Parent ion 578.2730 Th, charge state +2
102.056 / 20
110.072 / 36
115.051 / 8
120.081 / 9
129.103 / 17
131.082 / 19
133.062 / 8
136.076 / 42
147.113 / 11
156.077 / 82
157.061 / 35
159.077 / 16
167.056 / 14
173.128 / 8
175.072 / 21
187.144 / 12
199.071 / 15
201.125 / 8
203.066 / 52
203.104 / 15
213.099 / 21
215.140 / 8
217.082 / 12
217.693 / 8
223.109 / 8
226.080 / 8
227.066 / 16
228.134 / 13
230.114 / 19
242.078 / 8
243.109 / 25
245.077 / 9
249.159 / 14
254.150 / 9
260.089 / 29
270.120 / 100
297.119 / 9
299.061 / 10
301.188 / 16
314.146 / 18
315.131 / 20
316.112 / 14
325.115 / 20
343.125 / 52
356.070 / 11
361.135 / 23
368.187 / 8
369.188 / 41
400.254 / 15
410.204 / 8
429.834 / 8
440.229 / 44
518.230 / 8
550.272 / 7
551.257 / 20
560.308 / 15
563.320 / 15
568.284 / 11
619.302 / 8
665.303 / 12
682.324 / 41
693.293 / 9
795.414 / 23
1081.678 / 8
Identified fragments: 156.077 = y1; 213.099 = y2; 270.120 = y3; 369.188 = y4; 440.229 = y5; 568.284 = y6; 682.324 = y7; 795.414 = y8; 203.066 = b2; 260.089 = b3; 361.135 = b4; 551.257 = y6-17; 665.303 = y7-17; 242.078 = b3-18; 343.125 = b4-18; 175.072 = a2; 115.051 = int GG; 131.082 = int GT-28; 159.077 = int GT; 187.144 = int TI-28; 215.140 = int TI; 228.134 = int IN; 243.109 = int NQ; 314.146 = int NQA; 110.072 = Imm-H
Interpretation: SDGTINQAVGGH (prob. 99%)
PTMs: none
Formula: C46H74N16O19
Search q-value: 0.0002
Neutral mass: 1154.531 Da
Specificity: one end was not made by the enzyme
Residues whose order the peaks leave open: S1-D2

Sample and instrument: Protease used: trypsin. Precursors were fragmented using HCD; instrument: Q Exactive HF.